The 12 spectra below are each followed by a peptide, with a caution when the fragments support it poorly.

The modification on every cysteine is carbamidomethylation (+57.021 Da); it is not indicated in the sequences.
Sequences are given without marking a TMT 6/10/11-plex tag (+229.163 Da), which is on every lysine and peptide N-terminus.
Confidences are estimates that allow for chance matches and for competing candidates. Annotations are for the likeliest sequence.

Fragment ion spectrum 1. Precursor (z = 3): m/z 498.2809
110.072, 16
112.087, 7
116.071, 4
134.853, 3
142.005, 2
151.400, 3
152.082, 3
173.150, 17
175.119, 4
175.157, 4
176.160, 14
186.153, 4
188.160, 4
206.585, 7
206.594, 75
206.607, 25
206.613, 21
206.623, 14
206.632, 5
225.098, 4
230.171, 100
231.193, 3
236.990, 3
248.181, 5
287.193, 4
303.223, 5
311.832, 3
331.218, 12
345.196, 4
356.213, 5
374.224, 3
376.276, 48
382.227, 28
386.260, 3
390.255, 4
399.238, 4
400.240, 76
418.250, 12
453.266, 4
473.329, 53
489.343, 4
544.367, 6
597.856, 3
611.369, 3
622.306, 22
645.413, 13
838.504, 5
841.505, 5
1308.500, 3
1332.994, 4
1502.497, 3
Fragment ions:
- 230.171: whole tag
- 400.240: b2-H3PO4+
- 473.329: y2+
- 376.276: y1+
- 645.413: y4+
- 331.218: b1+
- 112.087: imm(R-NH3)
- 544.367: y3+
- 303.223: a1+
Hits:
  TS[Phospho]PPRTAPK (0.85)
  TSPPRT[Phospho]APK (0.10)
Calculated mass: 1491.8216 Da; Intensity explained: 47%; From protein: AKT-interacting protein (AKTIP, Q9H8T0); Residues whose order the peaks leave open: S2-R5

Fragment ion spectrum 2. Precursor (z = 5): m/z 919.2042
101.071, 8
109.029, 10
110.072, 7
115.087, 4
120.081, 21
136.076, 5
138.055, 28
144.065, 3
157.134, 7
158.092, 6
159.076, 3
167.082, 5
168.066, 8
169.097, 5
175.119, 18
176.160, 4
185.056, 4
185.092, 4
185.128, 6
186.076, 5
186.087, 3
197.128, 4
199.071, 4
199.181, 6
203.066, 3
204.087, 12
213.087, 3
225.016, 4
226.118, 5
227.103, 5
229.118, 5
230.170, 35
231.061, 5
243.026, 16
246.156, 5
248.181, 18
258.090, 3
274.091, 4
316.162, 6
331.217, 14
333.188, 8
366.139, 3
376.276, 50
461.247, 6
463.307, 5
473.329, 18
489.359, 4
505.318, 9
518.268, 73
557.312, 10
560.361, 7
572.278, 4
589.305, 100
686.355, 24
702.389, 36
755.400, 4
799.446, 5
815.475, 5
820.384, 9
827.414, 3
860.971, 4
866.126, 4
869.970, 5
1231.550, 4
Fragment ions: nothing assigned
Hits: unidentified

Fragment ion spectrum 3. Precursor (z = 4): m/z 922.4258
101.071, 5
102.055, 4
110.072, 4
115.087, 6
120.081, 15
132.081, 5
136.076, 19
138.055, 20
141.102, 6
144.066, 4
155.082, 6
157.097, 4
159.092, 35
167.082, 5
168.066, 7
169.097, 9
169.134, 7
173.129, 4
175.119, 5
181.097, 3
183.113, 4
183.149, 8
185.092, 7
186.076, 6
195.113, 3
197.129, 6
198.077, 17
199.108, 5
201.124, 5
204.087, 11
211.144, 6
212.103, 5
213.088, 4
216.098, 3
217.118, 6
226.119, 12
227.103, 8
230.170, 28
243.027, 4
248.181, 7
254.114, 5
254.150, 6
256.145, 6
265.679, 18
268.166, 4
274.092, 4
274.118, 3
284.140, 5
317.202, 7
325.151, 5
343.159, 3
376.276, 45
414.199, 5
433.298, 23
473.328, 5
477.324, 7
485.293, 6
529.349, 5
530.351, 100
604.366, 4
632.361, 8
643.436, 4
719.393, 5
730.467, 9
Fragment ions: nothing assigned
Hits: no confident match

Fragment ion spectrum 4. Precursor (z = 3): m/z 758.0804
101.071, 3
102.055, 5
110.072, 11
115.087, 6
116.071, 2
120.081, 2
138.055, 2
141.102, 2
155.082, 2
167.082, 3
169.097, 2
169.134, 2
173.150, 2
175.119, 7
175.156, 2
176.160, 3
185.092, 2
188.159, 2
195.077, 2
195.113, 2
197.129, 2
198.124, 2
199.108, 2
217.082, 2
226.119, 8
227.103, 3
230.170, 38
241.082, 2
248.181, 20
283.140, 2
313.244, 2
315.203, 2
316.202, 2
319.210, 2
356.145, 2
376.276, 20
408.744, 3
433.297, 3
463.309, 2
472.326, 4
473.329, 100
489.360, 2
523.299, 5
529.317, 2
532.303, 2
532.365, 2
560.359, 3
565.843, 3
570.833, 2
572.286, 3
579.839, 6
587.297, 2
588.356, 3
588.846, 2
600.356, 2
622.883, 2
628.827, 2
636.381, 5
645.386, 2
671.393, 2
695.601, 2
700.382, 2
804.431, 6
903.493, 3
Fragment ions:
- 473.329: y2+
- 230.170: whole tag
- 376.276: y1+
- 804.431: y5+
- 579.839: b6-H3PO4++
- 102.055: imm(E)
- 523.299: b5-H3PO4++
- 636.381: b7-H3PO4++
- 101.071: imm(Q)
- 408.744: b3-H3PO4++
- 903.493: y6+
- 572.286: b5++
- 588.356: y3+
- 628.827: b6++
- 217.082: int(SE)
Hits:
  KCS[Phospho]TQLLVSEDPK (0.90)
  KCST[Phospho]QLLVSEDPK (0.05)
Calculated mass: 2271.2154 Da; Intensity explained: 59%; From protein: Consortin (CNST, Q6PJW8); Residues whose order the peaks leave open: K1-Q5, S9-E10

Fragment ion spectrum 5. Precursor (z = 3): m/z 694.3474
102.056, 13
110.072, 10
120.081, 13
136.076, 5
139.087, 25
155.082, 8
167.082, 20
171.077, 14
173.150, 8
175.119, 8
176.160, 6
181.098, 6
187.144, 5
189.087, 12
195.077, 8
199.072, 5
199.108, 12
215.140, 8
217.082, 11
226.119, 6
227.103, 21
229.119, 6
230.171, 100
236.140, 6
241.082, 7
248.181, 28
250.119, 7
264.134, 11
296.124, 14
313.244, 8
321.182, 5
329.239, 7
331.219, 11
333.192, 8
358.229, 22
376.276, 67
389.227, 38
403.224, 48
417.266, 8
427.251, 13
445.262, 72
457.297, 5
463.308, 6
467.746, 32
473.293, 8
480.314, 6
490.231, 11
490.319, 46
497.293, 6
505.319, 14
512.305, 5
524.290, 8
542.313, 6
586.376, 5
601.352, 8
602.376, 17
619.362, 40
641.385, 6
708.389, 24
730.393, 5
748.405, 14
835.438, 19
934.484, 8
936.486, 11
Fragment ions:
- 230.171: whole tag
- 445.262: b2+
- 376.276: y1+
- 490.319: y2+
- 619.362: y3+
- 708.389: b5-H3PO4+
- 358.229: b1+
- 835.438: y5+
- 748.405: y4+
- 427.251: b2-H2O+
- 102.056: imm(E)
- 936.486: y6+
- 934.484: b7-H3PO4+
- 601.352: y3-H2O+
- 417.266: a2+
- 473.293: y2-NH3+
- 542.313: b3+
- 730.393: y4-H2O+
Hits:
  QSPPS[Phospho]PELTSEENK (0.99)
Calculated mass: 2080.0131 Da; Intensity explained: 47%; From protein: Heat shock protein 105 kDa (HSPH1, Q92598); Residues whose order the peaks leave open: P4-L8

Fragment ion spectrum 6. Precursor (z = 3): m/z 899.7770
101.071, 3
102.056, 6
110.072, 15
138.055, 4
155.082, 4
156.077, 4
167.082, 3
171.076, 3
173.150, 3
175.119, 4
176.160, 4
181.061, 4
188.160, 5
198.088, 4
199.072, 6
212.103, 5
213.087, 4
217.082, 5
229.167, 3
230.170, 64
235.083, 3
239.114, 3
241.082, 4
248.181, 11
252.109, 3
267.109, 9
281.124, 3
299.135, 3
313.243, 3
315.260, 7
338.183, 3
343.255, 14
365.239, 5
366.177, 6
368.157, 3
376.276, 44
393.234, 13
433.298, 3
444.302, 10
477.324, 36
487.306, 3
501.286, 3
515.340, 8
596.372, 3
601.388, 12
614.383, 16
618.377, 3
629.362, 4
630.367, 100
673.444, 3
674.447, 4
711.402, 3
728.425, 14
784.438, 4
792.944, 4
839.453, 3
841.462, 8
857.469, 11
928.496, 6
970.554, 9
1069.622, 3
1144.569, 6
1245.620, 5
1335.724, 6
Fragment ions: nothing assigned
Hits: unassigned

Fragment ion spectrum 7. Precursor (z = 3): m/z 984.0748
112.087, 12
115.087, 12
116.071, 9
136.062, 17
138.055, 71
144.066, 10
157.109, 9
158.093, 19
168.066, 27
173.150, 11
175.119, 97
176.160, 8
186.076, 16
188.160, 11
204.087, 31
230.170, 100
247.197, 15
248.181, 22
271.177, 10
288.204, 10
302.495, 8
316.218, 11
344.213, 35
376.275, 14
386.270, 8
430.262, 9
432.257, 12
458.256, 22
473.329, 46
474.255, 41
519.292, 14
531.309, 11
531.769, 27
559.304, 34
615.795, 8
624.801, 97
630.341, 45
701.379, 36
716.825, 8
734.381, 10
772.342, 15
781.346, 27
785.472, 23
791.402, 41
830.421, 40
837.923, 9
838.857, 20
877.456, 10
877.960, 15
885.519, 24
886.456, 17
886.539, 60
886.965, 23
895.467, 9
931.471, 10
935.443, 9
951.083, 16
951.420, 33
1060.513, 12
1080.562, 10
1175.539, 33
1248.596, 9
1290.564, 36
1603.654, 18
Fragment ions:
- 230.170: whole tag
- 624.801: y13++
- 175.119: y1+
- 630.341: b4+
- 791.402: y9+
- 474.255: y10++
- 830.421: b6+
- 1290.564: b10+
- 701.379: b5+
- 344.213: b1+
- 559.304: b3+
- 1175.539: b9+
- 951.420: p-H3PO4+++ 13C
- 531.769: y11++
- 781.346: y16-H3PO4++
- 458.256: b2+
- 838.857: y17-H3PO4++
- 158.093: y1-NH3+
- 1603.654: b13-H3PO4+
- 951.083: p-H3PO4+++
- 519.292: y5+
- 432.257: y4+
- 1060.513: b8+
- 112.087: imm(R-NH3)
- 531.309: a3+
- 316.218: a1+
- 288.204: y2+
- 931.471: b7+
- 734.381: y8+
- 271.177: y2-NH3+
- 1248.596: y13+
- 430.262: a2+
- 157.109: y1-H2O+
- 716.825: y15-H3PO4++
- 615.795: y13-H2O++
Hits:
  NNTAAETEDDES[Phospho]DGEDRGGGTSGSLR via the M+1 peak (0.99)
Calculated mass: 2948.2108 Da; Intensity explained: 63%; From protein: Nipped-B-like protein (NIPBL, Q6KC79); Residues whose order the peaks leave open: E11-D13, G14-E15, G19-T21, G23-S24

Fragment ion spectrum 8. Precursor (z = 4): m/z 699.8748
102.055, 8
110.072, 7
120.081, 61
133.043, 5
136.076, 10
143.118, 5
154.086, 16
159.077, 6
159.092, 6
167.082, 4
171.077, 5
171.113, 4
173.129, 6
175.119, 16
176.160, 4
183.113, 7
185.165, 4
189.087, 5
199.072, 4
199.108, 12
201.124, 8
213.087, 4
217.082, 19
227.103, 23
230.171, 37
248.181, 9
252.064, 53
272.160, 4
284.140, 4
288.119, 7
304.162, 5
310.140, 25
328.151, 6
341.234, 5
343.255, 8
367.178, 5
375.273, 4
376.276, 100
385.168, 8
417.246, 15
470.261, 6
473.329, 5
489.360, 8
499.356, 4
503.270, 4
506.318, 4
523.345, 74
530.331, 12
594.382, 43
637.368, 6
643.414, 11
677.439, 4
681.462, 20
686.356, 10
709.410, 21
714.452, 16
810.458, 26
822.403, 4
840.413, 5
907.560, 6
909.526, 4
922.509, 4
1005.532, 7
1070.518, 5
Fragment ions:
- 376.276: y1+
- 523.345: y2+
- 120.081: imm(F)
- 594.382: y3+
- 230.171: whole tag
- 810.458: y5+
- 310.140: int(TPE-H2O)
- 227.103: int(PE)
- 709.410: y4+
- 681.462: b4-H3PO4+
- 217.082: int(TD)
- 199.108: int(TP)
- 686.356: b9-H2O++
- 201.124: int(VT)
- 102.055: imm(E)
- 343.255: b1+
- 385.168: int(PETG)
- 288.119: int(ETG)
- 1005.532: b6+
- 183.113: int(VT-H2O)
- 159.077: int(TG)
- 159.092: imm(W)
- 173.129: int(VT-CO)
- 907.560: b6-H3PO4+
- 328.151: int(TPE)
- 143.118: int(GL-CO)
- 189.087: int(TD-CO)
- 341.234: b4-H3PO4++
- 506.318: y2-NH3+
- 909.526: y6+
- 272.160: int(TGL)
- 171.113: int(GL)
- 503.270: b6++
- 199.072: int(TD-H2O)
- 499.356: b2+
- 284.140: int(PW)
Hits:
  IRLS[Phospho]PEPWTPETGLVTDAFK via the M+1 peak (0.99)
Calculated mass: 2794.4712 Da; Intensity explained: 70%; From protein: Fatty acid CoA ligase Acsl3 (ACSL3, O95573); Residues whose order the peaks leave open: L3-E6, P7-L14

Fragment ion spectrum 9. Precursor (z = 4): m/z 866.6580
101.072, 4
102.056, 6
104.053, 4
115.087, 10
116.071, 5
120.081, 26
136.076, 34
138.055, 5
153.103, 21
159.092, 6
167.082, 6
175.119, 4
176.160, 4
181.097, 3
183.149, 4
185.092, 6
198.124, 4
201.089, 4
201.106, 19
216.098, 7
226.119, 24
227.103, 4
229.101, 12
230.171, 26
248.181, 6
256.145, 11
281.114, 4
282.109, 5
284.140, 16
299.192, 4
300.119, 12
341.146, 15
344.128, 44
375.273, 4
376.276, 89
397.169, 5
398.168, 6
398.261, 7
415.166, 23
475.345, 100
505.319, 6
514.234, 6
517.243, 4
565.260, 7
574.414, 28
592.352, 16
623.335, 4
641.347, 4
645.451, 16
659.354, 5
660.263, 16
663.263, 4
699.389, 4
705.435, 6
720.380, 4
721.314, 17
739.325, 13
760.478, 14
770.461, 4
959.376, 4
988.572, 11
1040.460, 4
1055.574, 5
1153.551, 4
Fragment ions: nothing assigned
Hits: no reliable match

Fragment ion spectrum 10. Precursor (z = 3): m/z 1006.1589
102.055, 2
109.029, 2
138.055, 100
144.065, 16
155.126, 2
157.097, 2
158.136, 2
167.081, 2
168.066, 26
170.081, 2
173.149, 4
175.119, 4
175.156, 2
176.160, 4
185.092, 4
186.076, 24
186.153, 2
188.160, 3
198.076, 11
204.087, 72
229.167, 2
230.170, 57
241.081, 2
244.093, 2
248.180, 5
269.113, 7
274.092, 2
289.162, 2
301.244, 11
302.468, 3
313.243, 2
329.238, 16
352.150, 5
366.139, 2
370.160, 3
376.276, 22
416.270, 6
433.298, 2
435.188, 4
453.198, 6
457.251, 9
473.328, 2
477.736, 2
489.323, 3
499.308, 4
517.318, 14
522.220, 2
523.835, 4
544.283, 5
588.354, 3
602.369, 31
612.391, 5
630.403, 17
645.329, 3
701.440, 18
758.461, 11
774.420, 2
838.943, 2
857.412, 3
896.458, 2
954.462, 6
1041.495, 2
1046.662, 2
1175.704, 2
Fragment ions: nothing assigned
Hits: not identified

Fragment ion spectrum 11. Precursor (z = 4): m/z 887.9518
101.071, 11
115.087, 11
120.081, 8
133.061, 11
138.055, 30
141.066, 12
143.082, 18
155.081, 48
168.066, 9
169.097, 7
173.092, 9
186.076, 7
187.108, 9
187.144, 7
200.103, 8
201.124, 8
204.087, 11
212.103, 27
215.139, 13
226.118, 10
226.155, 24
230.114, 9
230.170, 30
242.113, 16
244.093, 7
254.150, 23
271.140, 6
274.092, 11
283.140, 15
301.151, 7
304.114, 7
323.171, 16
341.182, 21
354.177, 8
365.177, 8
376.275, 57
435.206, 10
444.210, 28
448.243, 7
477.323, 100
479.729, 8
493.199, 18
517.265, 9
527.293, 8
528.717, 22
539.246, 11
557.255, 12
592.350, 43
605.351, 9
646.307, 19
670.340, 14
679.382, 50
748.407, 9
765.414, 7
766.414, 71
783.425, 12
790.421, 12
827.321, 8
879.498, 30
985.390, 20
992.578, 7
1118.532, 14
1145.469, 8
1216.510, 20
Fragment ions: nothing assigned
Hits: no reliable match

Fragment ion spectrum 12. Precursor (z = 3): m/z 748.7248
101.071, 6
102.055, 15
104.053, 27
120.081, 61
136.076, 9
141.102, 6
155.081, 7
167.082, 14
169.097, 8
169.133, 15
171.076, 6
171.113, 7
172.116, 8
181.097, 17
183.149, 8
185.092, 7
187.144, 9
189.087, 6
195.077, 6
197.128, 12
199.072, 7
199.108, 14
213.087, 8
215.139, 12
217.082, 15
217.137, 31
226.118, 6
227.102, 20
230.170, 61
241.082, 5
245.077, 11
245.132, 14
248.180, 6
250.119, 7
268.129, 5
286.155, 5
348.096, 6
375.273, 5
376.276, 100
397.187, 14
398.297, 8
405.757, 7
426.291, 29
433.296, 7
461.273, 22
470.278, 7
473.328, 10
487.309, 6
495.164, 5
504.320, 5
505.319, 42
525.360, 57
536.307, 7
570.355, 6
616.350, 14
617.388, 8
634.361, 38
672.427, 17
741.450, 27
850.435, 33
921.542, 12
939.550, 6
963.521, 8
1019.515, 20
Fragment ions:
- 376.276: y1+
- 230.170: whole tag
- 120.081: imm(F)
- 525.360: b3+
- 505.319: y2+
- 634.361: y3+
- 850.435: y5+
- 217.137: int(LM-CO)
- 426.291: b2+
- 741.450: b5-H3PO4+
- 104.053: imm(M)
- 1019.515: b7-H2O+
- 181.097: int(PT-H2O)
- 672.427: b4+
- 102.055: imm(E)
- 217.082: int(TD)
- 245.132: int(LM)
- 199.108: int(PT)
- 616.350: y3-H2O+
- 215.139: int(TL)
- 197.128: int(TL-H2O)
- 245.077: int(DE)
- 187.144: int(TL-CO)
- 398.297: a2+
- 963.521: y6+
- 199.072: int(TD-H2O)
- 171.113: int(PT-CO)
- 189.087: int(TD-CO)
- 939.550: b7-H3PO4+
- 487.309: y2-H2O+
Hits:
  PVVFS[Phospho]PTLMLTDEEK (0.98)
Calculated mass: 2243.1566 Da; Intensity explained: 72%; From protein: Ubiquitin carboxyl-terminal hydrolase 8 (USP8, P40818); Residues whose order the peaks leave open: P1-V2, S5-M9, T11-D12

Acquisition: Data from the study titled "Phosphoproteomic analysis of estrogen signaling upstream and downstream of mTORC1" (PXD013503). Biological source: Homo sapiens. Cells digested with trypsin, TMT-labelled, phosphopeptide-enriched and fractionated; LC-MS/MS on a Q Exactive. The mass spectrometer used for acquisition was Q Exactive.